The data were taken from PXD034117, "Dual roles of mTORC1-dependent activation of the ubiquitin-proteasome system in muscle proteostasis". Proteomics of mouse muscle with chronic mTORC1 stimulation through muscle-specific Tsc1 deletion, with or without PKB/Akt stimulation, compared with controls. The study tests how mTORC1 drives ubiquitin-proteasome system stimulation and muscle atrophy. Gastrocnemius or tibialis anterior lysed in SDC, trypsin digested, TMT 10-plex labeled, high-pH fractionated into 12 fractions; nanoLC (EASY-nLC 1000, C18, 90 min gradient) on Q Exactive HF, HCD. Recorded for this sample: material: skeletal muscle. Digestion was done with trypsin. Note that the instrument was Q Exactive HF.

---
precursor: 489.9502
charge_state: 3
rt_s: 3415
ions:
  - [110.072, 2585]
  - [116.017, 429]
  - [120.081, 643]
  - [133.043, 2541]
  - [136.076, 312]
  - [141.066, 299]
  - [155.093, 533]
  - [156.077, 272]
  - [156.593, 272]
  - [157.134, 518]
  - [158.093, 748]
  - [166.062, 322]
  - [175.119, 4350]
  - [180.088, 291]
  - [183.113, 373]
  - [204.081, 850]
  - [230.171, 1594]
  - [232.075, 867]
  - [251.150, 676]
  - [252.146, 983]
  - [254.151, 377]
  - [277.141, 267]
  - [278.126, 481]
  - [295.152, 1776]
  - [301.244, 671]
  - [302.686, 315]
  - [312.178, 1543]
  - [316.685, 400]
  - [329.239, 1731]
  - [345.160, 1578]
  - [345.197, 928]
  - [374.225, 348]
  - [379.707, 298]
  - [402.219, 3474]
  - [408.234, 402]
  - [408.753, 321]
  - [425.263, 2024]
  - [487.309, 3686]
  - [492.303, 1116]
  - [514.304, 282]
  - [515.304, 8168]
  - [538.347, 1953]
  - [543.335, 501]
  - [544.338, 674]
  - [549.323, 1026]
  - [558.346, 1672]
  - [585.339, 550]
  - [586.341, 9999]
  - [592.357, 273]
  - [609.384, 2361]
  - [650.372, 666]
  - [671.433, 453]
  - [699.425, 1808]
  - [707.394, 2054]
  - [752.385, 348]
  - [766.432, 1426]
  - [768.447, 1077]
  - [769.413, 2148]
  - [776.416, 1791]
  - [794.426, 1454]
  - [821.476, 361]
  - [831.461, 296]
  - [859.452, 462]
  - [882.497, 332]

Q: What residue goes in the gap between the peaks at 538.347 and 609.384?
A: That is a gap of 71.037, so it matches alanine (A) (residue mass 71.037).

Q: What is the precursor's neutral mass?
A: 1466.829 Da, i.e. (m/z − 1.00728) × 3.

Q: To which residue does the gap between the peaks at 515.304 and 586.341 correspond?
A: The spacing of 71.037 matches alanine (A), whose residue mass is 71.037.

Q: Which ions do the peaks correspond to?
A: 175.119 y1 +R, 312.178 y2 +H, 156.593 y2(2+), 425.263 y3 +I, 538.347 y4 +L, 609.384 y5 +A, 769.413 y6 +C(+57.02), 882.497 y7 +L, 345.197 b1 +(+229.16)-D, 402.219 b2 +G, 515.304 b3 +L, 586.341 b4 +A, 699.425 b5 +L, 859.452 b6 +C(+57.02), 158.093 y1-NH3, 295.152 y2-NH3, 408.234 y3-NH3, 592.357 y5-NH3, 752.385 y6-NH3, 374.225 a2, 487.309 a3, 558.346 a4, 671.433 a5, 831.461 a6, 204.081 internal C(+57.02)A-CO, 232.075 internal C(+57.02)A, 251.150 internal IH, 345.160 internal ALC(+57.02), 110.072 immonium H, 133.043 immonium C(cam), 230.171 tag ion

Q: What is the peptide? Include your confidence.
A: (+229.16)-DGLALC(+57.02)ALIHR (firm, 99%)

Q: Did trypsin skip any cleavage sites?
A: Zero.